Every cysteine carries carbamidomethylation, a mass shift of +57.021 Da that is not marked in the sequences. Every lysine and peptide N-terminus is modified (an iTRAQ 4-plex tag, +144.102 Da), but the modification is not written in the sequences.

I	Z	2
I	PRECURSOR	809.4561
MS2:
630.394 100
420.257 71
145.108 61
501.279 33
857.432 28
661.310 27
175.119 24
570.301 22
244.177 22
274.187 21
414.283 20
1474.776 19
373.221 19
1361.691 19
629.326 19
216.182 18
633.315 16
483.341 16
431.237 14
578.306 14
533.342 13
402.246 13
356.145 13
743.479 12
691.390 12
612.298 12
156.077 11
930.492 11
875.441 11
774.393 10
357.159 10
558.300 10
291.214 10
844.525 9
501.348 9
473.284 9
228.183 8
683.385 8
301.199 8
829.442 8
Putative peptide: VEQCITLPIKE [confident]
Modifications: only the fixed ones
Chemical formula: C66[13C]6H124N16[15N]2O21S
Calculated monoisotopic mass: 1616.9051 Da
Precursor error: -4.6 ppm
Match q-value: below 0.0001
Taxon: Mus musculus
Measured neutral mass: 1616.898 Da
Order not fixed by the main ion series: K10-E11
Fragment assignments: intact tag = 145.108 | a1+ = 216.182 | b1+ = 244.177 | b2+ = 373.221 | y2-H2O+ = 402.246 | y2+ = 420.257 | a3+ = 473.284 | internal PIK = 483.341 | b3+ = 501.279 | y3+ = 533.342 | y4+ = 630.394 | a4+ = 633.315 | b4+ = 661.310 | y5+ = 743.479 | b5+ = 774.393 | y6+ = 844.525 | b6-H2O+ = 857.432 | b6+ = 875.441

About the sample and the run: Source organism: Mus musculus. Sample conditions: material: sperm; itraq mix: Cmtm4 knockout and wild type. Proteins were subjected to digestion with trypsin. The instrument was Q Exactive.